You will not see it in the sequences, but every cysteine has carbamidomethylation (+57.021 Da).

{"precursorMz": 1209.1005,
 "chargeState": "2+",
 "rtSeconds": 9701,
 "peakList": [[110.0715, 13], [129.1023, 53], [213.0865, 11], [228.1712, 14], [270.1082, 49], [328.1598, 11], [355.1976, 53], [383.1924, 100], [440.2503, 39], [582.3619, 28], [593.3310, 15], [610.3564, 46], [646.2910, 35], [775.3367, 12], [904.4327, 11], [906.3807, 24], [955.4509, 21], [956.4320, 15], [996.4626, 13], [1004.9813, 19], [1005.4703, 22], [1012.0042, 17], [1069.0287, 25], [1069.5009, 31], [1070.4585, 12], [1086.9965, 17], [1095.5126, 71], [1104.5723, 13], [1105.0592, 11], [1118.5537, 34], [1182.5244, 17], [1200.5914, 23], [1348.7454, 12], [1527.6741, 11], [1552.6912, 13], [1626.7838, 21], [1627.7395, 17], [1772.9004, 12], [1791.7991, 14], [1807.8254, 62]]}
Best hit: KVPDGLPSALEQLYMEHNNVY [99%]
Modifications: none | Chemical formula: C108H165N27O34S | Theoretical neutral mass: 2416.1733 Da | Mass error: +5.4 ppm | Cleavages seen: 12 of 20 | Organism: Homo sapiens | Precursor neutral mass: 2416.186 Da | Order not shown by the fragments: K1-V2, P3-D4, G5-L6, P7-A9, L10-Q12, H17-N18
Assigned peaks:
Imm-H 110.0715
internal PD 213.0865
b2 228.1712
internal PDG 270.1082
internal NNV 328.1598
internal GLPS 355.1976
internal PDGL 383.1924
b4 440.2503
a6 582.3619
b6-NH3 593.3310
b6 610.3564
y5 646.2910
y6 775.3367
y15++ 904.4327
y7 906.3807
b18++ 1012.0042
b19++ 1069.0287
y19-NH3++ 1086.9965
y19++ 1095.5126
b20++ 1118.5537
y9 1182.5244
prec-NH3++ 1200.5914
b13 1348.7454
y12 1552.6912
y15 1807.8254

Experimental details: The sample comes from Homo sapiens. The sample: material: FFPE prostate tissue; extract: whole cell protein extract; method: super-SILAC spike-in, SAX fractionation, Q Exactive. The method of fragmentation was HCD.